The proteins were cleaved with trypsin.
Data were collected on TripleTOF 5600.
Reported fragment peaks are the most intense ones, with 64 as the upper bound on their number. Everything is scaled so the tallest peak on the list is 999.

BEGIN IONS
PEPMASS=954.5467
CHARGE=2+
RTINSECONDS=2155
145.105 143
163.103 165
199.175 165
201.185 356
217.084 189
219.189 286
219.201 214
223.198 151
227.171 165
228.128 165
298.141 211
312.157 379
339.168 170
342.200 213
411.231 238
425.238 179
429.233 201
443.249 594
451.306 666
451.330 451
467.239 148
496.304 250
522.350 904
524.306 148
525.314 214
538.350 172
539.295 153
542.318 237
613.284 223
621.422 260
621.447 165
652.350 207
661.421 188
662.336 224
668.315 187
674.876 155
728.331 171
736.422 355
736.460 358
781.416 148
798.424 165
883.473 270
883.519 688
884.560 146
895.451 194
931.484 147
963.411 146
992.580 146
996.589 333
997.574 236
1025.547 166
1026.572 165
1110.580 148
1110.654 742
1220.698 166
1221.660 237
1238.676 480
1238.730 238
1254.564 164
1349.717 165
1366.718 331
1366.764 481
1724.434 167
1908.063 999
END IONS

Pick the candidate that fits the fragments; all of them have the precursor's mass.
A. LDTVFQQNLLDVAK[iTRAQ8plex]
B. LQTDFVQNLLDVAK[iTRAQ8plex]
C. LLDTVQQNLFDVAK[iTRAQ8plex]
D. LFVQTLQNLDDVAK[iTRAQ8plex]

C, i.e. LLDTVQQNLFDVAK[iTRAQ8plex]. b and y ions with a match: 4 for A, 3 for B, 13 for C and 3 for D.

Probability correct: 0.99
Peaks accounted for:
ion	m/z
b2	227.171
b3	342.200
b4-H2O	425.238
LDTV internal	429.233
b4	443.249
y2	522.350
b5-H2O	524.306
b5	542.318
y3	621.422
y9-H2O++	674.876
y4	736.460
b7-NH3	781.416
b7	798.424
y5	883.519
b8-NH3	895.451
y6	996.589
b9	1025.547
y7	1110.654
y8-H2O	1220.698
y8-NH3	1221.660
y9-NH3	1349.717
y9	1366.764
precursor	1908.063